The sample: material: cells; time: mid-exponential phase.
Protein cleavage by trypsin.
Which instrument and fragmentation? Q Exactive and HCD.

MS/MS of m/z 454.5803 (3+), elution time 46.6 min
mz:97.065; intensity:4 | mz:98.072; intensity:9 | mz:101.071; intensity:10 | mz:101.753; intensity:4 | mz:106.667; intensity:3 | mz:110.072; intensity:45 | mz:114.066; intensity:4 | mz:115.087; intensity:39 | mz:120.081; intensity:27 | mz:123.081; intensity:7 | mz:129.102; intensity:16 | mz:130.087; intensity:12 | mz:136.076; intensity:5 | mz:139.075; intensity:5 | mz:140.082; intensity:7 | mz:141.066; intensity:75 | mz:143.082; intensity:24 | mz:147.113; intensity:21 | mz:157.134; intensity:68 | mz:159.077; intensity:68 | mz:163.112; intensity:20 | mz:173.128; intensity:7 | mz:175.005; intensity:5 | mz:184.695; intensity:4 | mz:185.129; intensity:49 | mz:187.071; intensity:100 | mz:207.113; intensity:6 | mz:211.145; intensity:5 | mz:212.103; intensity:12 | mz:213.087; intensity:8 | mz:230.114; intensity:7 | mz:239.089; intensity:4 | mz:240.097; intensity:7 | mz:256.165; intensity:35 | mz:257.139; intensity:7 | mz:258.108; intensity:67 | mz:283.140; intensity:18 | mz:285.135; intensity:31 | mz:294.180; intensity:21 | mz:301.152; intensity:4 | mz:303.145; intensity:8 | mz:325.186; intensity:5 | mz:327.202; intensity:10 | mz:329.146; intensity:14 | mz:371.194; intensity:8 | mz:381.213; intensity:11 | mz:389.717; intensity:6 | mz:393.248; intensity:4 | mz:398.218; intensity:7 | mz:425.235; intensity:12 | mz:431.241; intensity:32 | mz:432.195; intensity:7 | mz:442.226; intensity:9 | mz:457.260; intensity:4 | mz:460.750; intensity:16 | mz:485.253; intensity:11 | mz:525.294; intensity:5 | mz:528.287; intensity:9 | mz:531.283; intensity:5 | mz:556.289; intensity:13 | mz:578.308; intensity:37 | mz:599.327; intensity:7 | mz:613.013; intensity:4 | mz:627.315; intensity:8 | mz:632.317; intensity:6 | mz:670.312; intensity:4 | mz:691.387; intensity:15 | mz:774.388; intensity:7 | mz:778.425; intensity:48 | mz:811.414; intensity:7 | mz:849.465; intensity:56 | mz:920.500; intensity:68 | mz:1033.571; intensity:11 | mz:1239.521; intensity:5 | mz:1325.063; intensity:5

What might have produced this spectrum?
1. ADAALAASLFHFK (prob. 0.99)

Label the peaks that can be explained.
immonium H	110.072
int. AA-CO	115.087
immonium F	120.081
y1-H2O	129.102
y1-NH3	130.087
int. AA	143.082
y1	147.113
int. AL-CO	157.134
a2	159.077
int. AL	185.129
b2	187.071
a3	230.114
b3-H2O	240.097
int. AAL	256.165
int. FH-CO	257.139
b3	258.108
int. FH	285.135
y2	294.180
a4	301.152
int. AALA	327.202
b4	329.146
int. DAAL	371.194
y6++	389.717
int. LFH	398.218
y7++	425.235
y3	431.241
b5	442.226
y8++	460.750
int. SLFH	485.253
y4	578.308
y5	691.387
y6	778.425
y7	849.465
y8	920.500

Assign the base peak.
m/z 187.071 = b2; the first 2 residues (AD), charge 1+.